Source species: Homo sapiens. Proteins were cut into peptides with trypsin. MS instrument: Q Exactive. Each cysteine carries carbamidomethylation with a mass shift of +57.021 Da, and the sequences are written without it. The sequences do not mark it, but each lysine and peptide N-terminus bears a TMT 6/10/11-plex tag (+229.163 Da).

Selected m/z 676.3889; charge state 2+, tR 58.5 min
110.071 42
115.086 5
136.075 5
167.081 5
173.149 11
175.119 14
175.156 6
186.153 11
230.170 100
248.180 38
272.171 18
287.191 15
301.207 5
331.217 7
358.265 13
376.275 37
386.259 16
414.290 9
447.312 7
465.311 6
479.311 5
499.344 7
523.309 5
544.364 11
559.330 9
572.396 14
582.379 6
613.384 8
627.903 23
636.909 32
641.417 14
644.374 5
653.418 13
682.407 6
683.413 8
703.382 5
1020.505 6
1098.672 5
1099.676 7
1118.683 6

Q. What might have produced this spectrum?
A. {"GVLNS(ph)PVK": "99%"}

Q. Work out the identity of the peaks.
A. intact tag (230.170), y1 (376.275), b2 (386.259), b1 (287.191), y3 (572.396), y4-H3PO4 (641.417), a2 (358.265), b4 (613.384), b3 (499.344), b5-H3PO4 (682.407)

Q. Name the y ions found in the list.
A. y1 and y3.